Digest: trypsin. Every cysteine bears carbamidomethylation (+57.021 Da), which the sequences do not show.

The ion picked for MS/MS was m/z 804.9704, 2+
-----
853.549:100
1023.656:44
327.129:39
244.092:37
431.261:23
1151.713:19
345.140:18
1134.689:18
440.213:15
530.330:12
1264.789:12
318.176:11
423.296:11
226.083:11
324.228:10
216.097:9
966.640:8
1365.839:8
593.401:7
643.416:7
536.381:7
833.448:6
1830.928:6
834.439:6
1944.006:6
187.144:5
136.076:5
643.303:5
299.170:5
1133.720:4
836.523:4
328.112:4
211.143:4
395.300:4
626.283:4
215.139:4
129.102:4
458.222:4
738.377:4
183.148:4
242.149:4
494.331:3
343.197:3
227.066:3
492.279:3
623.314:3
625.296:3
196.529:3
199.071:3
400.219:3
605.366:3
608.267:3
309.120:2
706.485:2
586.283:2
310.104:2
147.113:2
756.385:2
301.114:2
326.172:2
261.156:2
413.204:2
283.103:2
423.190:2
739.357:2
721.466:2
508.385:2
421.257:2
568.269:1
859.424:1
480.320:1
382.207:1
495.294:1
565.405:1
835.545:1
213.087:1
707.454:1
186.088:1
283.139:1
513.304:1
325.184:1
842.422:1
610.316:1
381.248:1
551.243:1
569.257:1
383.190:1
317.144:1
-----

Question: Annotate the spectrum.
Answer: 853.549 (y8) | 1023.656 (y10) | 327.129 (b3-H2O) | 244.092 (b2) | 431.261 (y4) | 1151.713 (y11) | 345.140 (b3) | 1134.689 (y11-NH3) | 440.213 (b4-H2O) | 530.330 (y5) | 1264.789 (y12) | 318.176 (y3) | 423.296 (PLLV internal) | 226.083 (b2-H2O) | 324.228 (IPL internal) | 216.097 (a2) | 966.640 (y9) | 1365.839 (y13) | 593.401 (PLLVLG internal) | 643.416 (y6) | 536.381 (PLLVL internal) | 187.144 (TL-CO internal) | 643.303 (b6) | 299.170 (LQG internal) | 836.523 (y8-NH3) | 328.112 (b3-NH3) | 211.143 (IP internal) | 626.283 (b6-NH3) | 215.139 (TL internal) | 129.102 (y1-H2O) | 458.222 (b4) | 738.377 (b7-H2O) | 183.148 (IP-CO internal) | 242.149 (LQ internal) | 343.197 (TLQ internal) | 227.066 (b2-NH3) | 625.296 (b6-H2O) | 400.219 (TLQG internal) | 586.283 (b5) | 147.113 (y1) | 756.385 (b7) | 261.156 (y2) | 739.357 (b7-NH3) | 568.269 (b5-H2O) | 186.088 (QG internal) | 513.304 (y5-NH3) | 381.248 (GIPL internal) | 569.257 (b5-NH3) | 317.144 (a3)

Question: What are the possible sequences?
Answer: NETLQGIPLLVLGNK
How sure: very strong, 99%
Could also be: none found